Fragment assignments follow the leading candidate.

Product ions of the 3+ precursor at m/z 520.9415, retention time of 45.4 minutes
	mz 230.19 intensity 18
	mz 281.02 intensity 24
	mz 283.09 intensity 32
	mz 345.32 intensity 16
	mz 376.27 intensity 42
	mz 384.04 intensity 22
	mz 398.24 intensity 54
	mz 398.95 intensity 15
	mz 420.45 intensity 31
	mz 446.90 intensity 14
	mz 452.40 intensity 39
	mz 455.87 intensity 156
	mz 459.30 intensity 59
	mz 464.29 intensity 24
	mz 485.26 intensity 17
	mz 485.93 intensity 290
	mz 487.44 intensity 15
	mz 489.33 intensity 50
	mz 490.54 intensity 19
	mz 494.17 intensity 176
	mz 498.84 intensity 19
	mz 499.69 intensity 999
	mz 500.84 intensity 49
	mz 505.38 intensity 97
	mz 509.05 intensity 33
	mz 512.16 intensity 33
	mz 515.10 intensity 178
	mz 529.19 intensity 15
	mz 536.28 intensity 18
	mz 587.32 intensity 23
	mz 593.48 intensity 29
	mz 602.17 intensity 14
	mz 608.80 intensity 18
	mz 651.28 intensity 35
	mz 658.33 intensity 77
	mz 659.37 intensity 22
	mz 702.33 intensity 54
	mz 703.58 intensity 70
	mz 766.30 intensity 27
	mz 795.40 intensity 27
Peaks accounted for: y1 +K[+229.1629] 376.27; y3 +QM[+15.9949] 651.28; y4 +D 766.30; y5++ +H 452.40; b4 658.33; b5 +H 795.40; b6++ +D 455.87; b8++ +QM[+15.9949] 593.48; y2-H2O 505.38; prec-H2O+++ 515.10; b4 iso1 659.37
Peptide: [+229.1629]-DALEHDQM[+15.9949]K[+229.1629] (high)
Molecular formula: C60[13C]8H111N15[15N]2O22S | Precursor error: +0.5 ppm | Intensity explained: 25% | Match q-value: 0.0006 | From protein: UTP--glucose-1-phosphate uridylyltransferase (PAPYR_4416, A0ABQ8UMH6) | Taxon: Paratrimastix pyriformis | Order not shown by the fragments: D1-E4, Q7-M8

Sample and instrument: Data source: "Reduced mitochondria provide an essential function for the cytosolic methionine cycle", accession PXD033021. The analysed material came from Paratrimastix pyriformis. Conditions of this sample: material: cells; tmt channels: differential centrifugation subcellular fractions (LOPIT). Protease used: trypsin. Data were collected with CID fragmentation on Orbitrap Fusion. Fragment tolerance: 0.5 m/z.